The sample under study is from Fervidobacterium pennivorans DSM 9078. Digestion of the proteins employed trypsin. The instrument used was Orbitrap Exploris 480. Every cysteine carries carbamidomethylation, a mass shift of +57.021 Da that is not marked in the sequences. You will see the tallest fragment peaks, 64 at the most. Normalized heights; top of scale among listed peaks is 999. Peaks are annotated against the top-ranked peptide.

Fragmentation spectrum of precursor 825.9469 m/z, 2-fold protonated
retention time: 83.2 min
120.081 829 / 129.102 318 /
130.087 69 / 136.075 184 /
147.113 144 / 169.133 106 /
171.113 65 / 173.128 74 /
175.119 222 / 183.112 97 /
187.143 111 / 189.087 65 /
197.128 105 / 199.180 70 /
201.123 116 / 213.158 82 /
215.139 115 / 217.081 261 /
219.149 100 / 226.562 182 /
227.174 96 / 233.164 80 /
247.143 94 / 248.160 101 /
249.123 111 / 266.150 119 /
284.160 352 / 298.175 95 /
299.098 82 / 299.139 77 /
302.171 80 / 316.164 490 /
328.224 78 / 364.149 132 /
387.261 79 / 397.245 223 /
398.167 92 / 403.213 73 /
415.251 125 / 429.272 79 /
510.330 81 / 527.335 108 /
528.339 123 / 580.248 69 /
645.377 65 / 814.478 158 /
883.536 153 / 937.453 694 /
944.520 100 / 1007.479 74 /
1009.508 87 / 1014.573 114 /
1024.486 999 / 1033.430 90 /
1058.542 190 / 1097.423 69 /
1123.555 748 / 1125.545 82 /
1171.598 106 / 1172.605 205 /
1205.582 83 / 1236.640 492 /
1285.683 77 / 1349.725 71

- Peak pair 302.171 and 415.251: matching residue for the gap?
  The observed gap, 113.080, agrees with the residue mass of leucine or isoleucine (L/I), 113.084.

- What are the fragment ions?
  175.119 → y1 +R
580.248 → y5
937.453 → y8 +PFI
1024.486 → y9 +S
1123.555 → y10 +V
1236.640 → y11 +L
1349.725 → y12 +I
201.123 → b2 +VT
302.171 → b3 +T
415.251 → b4 +I
528.339 → b5 +L
316.164 → y3-NH3
183.112 → b2-H2O
284.160 → b3-H2O
397.245 → b4-H2O
510.330 → b5-H2O
173.128 → a2
387.261 → a4
187.143 → int TI-CO
197.128 → int TI-H2O
199.180 → int IL-CO
213.158 → int LV
215.139 → int TI
227.174 → int IL
328.224 → int TIL
429.272 → int TTIL
120.081 → immonium F

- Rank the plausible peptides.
  VTTILVSPFISCSAR [99%]

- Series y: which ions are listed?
  y1, y5, y8, y9, y10, y11 and y12.

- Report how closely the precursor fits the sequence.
  Theoretical m/z = 825.9478, thus error = -1.1 ppm.

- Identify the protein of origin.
  Ferrous iron transport protein B (Ferpe_0793, H9UBL6), residues 400 to 414.